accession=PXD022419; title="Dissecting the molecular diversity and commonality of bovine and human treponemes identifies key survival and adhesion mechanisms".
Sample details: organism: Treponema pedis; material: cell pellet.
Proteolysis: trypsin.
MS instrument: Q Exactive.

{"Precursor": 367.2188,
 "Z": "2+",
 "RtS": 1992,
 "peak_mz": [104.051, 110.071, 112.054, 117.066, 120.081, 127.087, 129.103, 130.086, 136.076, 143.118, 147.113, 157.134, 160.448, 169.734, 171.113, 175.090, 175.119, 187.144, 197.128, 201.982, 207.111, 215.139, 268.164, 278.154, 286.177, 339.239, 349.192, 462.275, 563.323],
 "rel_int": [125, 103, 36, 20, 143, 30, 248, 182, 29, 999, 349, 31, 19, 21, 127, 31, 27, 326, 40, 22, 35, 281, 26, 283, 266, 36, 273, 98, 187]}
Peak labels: 104.051 -> imm(M); 129.103 -> y1-H2O; 130.086 -> y1-NH3; 143.118 -> a2; 147.113 -> y1; 171.113 -> b2; 187.144 -> int. LT-CO; 197.128 -> int. LT-H2O; 215.139 -> int. LT; 268.164 -> int. TLA-H2O; 278.154 -> y2; 286.177 -> int. TLA; 349.192 -> y3; 462.275 -> y4; 563.323 -> y5
Best match: GLTLAMK [very strong]
Theoretical neutral mass: 732.4204 Da
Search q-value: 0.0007
Order taken from the database: G1-L2